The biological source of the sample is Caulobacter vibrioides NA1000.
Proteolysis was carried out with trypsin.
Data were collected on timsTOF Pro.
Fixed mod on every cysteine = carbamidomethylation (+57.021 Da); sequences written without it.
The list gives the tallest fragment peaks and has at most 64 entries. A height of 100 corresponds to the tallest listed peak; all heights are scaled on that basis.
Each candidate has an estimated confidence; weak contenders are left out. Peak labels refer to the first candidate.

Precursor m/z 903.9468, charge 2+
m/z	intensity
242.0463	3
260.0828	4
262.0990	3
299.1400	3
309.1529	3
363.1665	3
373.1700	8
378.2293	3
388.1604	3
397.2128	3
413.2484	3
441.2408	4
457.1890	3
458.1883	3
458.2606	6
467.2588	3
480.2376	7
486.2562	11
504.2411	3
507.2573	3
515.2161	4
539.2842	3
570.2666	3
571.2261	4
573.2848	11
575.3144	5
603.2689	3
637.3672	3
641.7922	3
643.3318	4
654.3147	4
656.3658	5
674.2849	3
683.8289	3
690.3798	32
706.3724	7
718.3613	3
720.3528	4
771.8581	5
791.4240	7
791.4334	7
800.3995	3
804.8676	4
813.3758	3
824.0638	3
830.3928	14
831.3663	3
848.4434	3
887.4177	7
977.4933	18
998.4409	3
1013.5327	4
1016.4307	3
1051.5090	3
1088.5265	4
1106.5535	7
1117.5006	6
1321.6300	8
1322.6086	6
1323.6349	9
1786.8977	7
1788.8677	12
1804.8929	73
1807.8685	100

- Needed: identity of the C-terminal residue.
  Lysine [K].

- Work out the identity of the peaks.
  480.24 y4; 690.38 y6; 791.43 y7; 977.49 y9; 1321.63 y12; 260.08 b3; 373.17 b4; 486.26 b5; 573.28 b6; 830.39 b8; 887.42 b9; 1117.50 b11; 575.31 y5-H2O; 1088.53 y10-NH3; 813.38 b8-NH3; 998.44 b10-H2O; 458.26 a5

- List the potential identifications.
  GSDLLSEQGQ[Deamidated]TPLFDAK
Confidence: strong
Other contenders: none

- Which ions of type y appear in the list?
  y4, y6, y7, y9 and y12.